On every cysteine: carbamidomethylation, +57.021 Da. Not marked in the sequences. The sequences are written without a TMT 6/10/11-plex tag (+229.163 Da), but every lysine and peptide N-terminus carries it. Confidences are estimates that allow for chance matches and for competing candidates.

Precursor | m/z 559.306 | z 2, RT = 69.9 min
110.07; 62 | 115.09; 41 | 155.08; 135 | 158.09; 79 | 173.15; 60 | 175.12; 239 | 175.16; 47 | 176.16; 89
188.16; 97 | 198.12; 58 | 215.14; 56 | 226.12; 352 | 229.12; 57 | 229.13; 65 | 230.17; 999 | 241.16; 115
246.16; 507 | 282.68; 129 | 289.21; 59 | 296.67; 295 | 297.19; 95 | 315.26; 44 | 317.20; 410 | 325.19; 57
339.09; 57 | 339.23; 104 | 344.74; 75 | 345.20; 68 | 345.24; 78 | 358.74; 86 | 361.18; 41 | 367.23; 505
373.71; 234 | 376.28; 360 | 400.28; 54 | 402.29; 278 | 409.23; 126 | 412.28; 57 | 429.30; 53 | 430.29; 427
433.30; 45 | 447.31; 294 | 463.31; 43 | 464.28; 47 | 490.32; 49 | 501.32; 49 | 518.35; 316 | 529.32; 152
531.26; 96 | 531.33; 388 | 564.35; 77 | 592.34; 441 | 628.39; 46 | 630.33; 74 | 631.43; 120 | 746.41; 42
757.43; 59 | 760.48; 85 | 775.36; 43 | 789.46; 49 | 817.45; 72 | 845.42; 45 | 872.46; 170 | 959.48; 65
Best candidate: LGEVEDAR (confidence 99%)
Chemical formula: C44[13C]4H81N12[15N]O17; Calculated mass: 1116.5978 Da; Bond coverage: 7 of 7
Assignments: y1 +R 175.12, y2 +A 246.16, y3 +D 361.18, y7 775.36, b2 +LG 400.28, b3 +E 529.32, b4 +V 628.39, b5 +E 757.43, b6 +D 872.46, y1-NH3 158.09, y2-NH3 229.13, a1 315.26, a3 501.32, intact tag 230.17
Probably co-isolated: HPQPGAVELAAK/3 at m/z 559.33, with y1 376.28, y2 447.31, b2 464.28, y3 518.35, b3 592.34, y4 631.43, b5 746.41, y5 760.48, b6 817.45

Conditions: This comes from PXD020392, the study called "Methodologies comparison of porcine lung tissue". Biological source: Sus scrofa domesticus. Conditions of this sample: material: lung tissue; tmt mix: control and hydrogen sulfide inhalation lung samples; fraction: fraction 4. The protease used was trypsin. The instrument in this experiment was Orbitrap Fusion Lumos; ions were fragmented by HCD.